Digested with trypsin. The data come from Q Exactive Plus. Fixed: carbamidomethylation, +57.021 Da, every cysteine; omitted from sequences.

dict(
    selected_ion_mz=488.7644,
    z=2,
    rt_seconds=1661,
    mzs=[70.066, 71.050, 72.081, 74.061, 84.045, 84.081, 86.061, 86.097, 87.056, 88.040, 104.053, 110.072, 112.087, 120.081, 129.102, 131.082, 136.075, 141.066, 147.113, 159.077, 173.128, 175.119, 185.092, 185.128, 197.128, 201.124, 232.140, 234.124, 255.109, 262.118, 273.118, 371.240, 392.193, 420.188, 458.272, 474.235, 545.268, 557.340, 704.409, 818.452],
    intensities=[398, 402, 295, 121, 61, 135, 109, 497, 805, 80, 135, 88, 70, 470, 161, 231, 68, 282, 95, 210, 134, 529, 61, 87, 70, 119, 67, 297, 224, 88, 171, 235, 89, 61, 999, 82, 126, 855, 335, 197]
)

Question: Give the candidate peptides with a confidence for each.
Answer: GTNFVSPVR (prob. 0.99)

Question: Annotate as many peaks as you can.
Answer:
imm(P)	70.066
imm(V)	72.081
imm(T)	74.061
imm(N)	87.056
imm(R-NH3)	112.087
imm(F)	120.081
a2	131.082
b2-H2O	141.066
b2	159.077
y1	175.119
internal SP	185.092
internal PV	197.128
internal NF-CO	234.124
b3-H2O	255.109
internal NF	262.118
b3	273.118
y3	371.240
a4	392.193
b4	420.188
y4	458.272
y5	557.340
y6	704.409
y7	818.452

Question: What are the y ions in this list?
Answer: y1, y3, y4, y5, y6 and y7.